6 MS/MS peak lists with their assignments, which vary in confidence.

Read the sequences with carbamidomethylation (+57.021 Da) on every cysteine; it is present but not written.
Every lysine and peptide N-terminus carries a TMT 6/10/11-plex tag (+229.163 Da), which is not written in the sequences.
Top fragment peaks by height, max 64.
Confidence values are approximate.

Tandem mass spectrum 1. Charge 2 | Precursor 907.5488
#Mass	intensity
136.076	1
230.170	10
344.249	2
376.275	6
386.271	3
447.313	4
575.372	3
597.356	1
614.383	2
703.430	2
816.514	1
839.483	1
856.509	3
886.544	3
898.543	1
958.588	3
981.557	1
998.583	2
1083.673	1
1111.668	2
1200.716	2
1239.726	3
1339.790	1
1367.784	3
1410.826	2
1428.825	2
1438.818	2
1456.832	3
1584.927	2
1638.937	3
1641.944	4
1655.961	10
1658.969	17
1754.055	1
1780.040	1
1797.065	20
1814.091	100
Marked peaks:
y1	376.28
y2	447.31
y3	575.37
y4	703.43
y5	816.51
y7	958.59
y9	1200.72
y11	1428.83
b1	386.27
b3	614.38
b5	856.51
b7	998.58
b8	1111.67
b9	1239.73
b10	1367.78
b11	1438.82
y11-18	1410.83
b3-17	597.36
b5-17	839.48
b7-17	981.56
a8	1083.67
a10	1339.79
precursor-18(2+)	898.54
precursor	1814.09
cleaved tag	230.17
Shortlist:
#1 RVELEAALQQAK (prob. 0.99)
Molecular formula: C74[13C]8H142N20[15N]2O23
Calculated monoisotopic mass: 1813.0827 Da
Error: +0.2 ppm
From protein: Keratin, type II cytoskeletal 4 (KRT4, P19013)

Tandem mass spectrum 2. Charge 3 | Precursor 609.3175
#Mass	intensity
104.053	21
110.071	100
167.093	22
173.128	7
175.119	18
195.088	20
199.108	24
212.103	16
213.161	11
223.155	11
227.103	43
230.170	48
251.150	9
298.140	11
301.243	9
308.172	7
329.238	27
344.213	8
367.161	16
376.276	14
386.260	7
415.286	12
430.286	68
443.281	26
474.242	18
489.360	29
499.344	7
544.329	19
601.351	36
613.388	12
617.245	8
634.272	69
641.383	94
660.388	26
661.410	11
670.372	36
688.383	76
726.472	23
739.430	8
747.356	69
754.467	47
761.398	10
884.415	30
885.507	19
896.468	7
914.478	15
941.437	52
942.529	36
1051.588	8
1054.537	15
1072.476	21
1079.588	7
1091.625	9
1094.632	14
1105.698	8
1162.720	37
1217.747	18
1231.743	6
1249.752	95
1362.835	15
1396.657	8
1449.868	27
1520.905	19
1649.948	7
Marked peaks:
y1	175.12
y4	474.24
y5	634.27
y6	747.36
y7	884.42
y8	941.44
y9	1072.48
y12	1396.66
b1	329.24
b2	430.29
b4	641.38
b5	754.47
b6	885.51
b7	942.53
b8	1079.59
y5-17	617.25
a1	301.24
a3	499.34
a4	613.39
a5	726.47
a8	1051.59
GH-28 internal	167.09
GH internal	195.09
TP internal	199.11
PN internal	212.10
HL-28 internal	223.16
HL internal	251.15
GHL internal	308.17
immonium M	104.05
immonium H	110.07
cleaved tag	230.17
Shortlist:
#1 VTPNLMGHLCGNQR (prob. 0.99)
Molecular formula: C73[13C]4H129N24[15N]O22S2
Calculated monoisotopic mass: 1824.9290 Da
Error: +0.9 ppm
From protein: Extracellular matrix protein 1 (ECM1, Q16610)

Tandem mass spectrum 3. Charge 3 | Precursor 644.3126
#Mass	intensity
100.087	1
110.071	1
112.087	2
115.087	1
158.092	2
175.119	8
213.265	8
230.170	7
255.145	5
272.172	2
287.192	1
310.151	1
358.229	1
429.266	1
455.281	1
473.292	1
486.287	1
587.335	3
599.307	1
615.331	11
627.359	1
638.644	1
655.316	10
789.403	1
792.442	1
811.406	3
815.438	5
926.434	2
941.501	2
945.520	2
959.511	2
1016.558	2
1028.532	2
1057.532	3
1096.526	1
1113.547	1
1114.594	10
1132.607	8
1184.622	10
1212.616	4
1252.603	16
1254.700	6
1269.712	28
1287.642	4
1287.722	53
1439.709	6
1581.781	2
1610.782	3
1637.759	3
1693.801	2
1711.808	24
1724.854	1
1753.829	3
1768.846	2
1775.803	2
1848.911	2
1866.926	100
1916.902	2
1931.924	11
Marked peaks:
y1	175.12
b1	287.19
y1-17	158.09
precursor-17(3+)	638.64
immonium R-17	112.09
cleaved tag	230.17
Shortlist:
#1 GFNFSTESM(+15.99)ARPEGR (prob. 0.25)
#2 AGCHGSREGDDREVR selected as M+1 (prob. 0.20)
#3 something else (prob. 0.55)
Another sequence also explains some of the peaks.

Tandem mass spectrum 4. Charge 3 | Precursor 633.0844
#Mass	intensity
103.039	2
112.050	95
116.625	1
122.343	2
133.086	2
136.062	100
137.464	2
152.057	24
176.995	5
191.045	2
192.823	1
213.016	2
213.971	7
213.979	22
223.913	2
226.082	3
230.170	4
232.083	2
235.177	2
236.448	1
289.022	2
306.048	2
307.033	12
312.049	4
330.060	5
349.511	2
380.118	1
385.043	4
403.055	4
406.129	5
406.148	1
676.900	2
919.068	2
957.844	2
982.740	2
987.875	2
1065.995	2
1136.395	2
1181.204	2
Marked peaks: none made
Shortlist: no reliable match

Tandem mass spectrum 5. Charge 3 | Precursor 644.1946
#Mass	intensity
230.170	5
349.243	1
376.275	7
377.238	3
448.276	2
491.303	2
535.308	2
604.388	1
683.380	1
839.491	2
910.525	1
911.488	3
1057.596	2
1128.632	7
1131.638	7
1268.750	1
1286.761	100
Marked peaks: none made
Shortlist: no confident match

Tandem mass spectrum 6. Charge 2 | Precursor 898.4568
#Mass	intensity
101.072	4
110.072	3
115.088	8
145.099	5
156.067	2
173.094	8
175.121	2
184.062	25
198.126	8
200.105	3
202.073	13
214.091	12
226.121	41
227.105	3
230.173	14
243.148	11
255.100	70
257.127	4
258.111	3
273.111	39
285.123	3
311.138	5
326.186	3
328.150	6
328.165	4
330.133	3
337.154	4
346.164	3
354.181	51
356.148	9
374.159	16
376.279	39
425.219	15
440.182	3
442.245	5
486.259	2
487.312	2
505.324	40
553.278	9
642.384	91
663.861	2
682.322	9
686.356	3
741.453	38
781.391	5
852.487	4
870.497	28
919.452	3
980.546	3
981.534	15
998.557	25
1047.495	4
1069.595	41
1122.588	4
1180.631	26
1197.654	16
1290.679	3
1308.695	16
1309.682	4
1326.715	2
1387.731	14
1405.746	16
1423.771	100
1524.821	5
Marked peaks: none made
Shortlist: no peptide assigned

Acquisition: Organism(s): Homo sapiens. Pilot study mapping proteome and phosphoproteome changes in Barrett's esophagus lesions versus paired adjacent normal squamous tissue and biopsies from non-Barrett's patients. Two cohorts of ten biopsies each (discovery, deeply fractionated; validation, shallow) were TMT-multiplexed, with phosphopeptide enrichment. Proteins were proteolysed with trypsin. Spectra from Q Exactive HF-X. These are deconvoluted peaks, so an ion of higher charge, the precursor included, can appear at its 1+ m/z.